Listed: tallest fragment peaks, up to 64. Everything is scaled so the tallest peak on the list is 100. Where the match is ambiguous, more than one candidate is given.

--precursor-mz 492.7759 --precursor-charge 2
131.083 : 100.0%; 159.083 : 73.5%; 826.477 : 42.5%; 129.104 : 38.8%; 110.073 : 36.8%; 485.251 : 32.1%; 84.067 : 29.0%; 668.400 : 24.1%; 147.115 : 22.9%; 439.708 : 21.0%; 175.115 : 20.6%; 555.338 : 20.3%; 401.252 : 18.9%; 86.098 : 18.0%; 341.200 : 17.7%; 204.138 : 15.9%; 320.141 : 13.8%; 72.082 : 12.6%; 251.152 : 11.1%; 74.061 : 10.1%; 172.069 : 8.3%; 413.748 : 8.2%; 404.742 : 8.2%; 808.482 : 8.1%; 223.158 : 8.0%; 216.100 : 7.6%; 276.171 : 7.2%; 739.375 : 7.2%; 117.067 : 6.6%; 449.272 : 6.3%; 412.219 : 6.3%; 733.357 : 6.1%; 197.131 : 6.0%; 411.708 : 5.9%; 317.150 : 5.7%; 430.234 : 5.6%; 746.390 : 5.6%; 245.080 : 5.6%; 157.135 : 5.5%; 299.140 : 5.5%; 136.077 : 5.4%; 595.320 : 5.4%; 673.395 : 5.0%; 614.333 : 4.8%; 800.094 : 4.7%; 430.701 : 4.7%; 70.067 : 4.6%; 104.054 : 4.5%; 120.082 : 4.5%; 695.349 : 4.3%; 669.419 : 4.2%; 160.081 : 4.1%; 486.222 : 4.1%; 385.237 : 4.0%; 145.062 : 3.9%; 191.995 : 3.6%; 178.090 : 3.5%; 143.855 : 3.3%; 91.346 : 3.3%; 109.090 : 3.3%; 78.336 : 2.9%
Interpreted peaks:
147.115	y1
204.138	y2
341.200	y3
555.338	y5
385.237	y7++
826.477	y8
413.748	y8++
449.272	y9++
216.100	b3
317.150	b4
430.234	b5
129.104	y1-H2O
808.482	y8-H2O
404.742	y8-H2O++
299.140	b4-H2O
412.219	b5-H2O
131.083	a2
74.061	immonium T
86.098	immonium L/I
110.073	immonium H
Shortlist:
- SAGTITLHGK (confident, 99%)
Mods: none
Chemical formula: C42H73N13O14
Calculated mass: 983.5400 Da
Error: -2.8 ppm
Backbone bonds with an ion: 8 of 9
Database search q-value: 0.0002
From protein: Galactose/methyl galactoside import ATP-binding protein MglA (mglA, Q8X5D9)
Protein positions: 316-325

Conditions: Sampled organism(s): Escherichia coli. Conditions of this sample: material: cells; extract: insoluble protein aggregates (detergent-washed pellet). The peptides come from proteins digested with trypsin. The peptides were measured on Q Exactive HF.